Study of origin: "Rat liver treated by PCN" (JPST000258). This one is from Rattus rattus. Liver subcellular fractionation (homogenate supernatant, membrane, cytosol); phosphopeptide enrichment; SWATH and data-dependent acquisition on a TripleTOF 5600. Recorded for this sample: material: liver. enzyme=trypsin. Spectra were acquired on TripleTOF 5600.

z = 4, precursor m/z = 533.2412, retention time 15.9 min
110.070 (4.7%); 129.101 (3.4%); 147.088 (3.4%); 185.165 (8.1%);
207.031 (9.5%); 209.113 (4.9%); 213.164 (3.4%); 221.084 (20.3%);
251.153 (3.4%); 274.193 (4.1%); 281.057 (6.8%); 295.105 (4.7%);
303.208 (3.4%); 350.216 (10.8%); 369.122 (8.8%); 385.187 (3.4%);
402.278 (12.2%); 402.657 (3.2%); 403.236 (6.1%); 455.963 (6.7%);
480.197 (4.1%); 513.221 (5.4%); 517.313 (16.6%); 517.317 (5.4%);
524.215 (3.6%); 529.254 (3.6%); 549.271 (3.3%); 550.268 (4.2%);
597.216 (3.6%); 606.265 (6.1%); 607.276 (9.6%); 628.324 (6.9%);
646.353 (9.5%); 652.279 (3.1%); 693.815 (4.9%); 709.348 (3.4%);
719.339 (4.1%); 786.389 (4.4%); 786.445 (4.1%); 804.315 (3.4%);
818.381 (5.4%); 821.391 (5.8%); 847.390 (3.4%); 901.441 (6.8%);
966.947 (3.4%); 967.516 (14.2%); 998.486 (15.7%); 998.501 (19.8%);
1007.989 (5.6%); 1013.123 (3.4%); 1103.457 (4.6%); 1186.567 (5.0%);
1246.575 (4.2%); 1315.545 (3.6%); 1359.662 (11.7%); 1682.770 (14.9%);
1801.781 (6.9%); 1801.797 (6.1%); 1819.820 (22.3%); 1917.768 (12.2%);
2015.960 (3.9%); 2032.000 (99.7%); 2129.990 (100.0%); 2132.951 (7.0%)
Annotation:
- y3, 402.28
- y4, 517.31
- y5, 646.35
- y16, 1917.77
- b2, 213.16
- b3, 350.22
- b6, 709.35
- b11, 1246.58
- y8-H3PO4, 901.44
- y9-H3PO4, 998.49
- y10-H3PO4^2, 550.27
- y11-H3PO4, 1186.57
- y15-H3PO4, 1682.77
- y16-H3PO4, 1819.82
- y17-H3PO4^2, 966.95
- b13-H3PO4^2, 693.82
- a2, 185.17
- Imm-H, 110.07
Potential peptides:
* VLHAQC(cam)HSTPDS(ph)AEDVRK (0.90)
* VLHAQC(cam)HST(ph)PDSAEDVRK (0.10)
Modified residues: carbamidomethylation on C6 and phosphorylation on S12
Elemental formula: C84H137N28O33PS
Error: -0.2 ppm
Share of listed intensity explained: 26%
From protein: Alpha-2-HS-glycoprotein (Ahsg, P24090)
Residues: 127-144
Observed mass: 2128.936 Da